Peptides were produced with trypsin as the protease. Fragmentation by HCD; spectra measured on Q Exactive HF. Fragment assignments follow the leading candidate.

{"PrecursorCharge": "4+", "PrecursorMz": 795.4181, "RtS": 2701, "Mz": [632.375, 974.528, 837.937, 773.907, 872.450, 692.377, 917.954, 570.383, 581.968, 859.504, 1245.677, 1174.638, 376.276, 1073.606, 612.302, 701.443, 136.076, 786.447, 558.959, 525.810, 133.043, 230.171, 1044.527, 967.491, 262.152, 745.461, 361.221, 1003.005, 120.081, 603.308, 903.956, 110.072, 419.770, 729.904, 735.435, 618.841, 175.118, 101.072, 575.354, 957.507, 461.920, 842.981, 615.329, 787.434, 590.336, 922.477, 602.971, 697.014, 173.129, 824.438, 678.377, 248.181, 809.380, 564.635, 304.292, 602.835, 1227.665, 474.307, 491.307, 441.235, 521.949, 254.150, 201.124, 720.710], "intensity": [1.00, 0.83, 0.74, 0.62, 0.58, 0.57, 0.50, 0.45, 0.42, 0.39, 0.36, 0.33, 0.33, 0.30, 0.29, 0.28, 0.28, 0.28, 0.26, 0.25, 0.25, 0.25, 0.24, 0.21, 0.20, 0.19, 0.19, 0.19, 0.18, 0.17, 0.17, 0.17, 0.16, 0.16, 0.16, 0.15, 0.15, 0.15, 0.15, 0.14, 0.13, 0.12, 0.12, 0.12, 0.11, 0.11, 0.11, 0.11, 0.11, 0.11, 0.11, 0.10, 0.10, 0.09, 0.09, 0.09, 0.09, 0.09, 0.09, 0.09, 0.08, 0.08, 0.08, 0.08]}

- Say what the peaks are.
  y6 (632.375), y9 (974.528), b10^2+ (837.937), b9^2+ (773.907), b8^2+ (692.377), b11^2+ (917.954), y8 (859.504), y12 (1245.677), y11 (1174.638), y10 (1073.606), b11^3+ (612.302), Y immonium (136.076), b10^3+ (558.959), b5^2+ (525.810), C(cam) immonium (133.043), whole tag (230.171), b14-H2O^2+ (1044.527), b12^2+ (967.491), y2 (262.152), y7 (745.461), y3 (361.221), b13^2+ (1003.005), F immonium (120.081), H immonium (110.072), b3^2+ (419.770), b7^2+ (618.841), y1 (175.118), Q immonium (101.072), y5 (575.354), y9-NH3 (957.507), b8^3+ (461.920), b6^2+ (590.336), internal-TV-CO (173.129), y12-H2O (1227.665), y4 (474.307), internal-TV (201.124)

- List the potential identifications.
  1. (tmt)-HNK(tmt)PDEGFYQC(cam)VATVDNLGTIVSR | 0.99

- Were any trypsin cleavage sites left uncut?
  Missed cleavages: none.

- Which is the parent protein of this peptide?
  Neogenin (Neo1, P97603), residues 88 to 111.

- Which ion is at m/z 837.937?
  m/z: 837.937 | Ion: b10^2+ | Description: the first 10 residues (HNKPDEGFYQ), charge 2+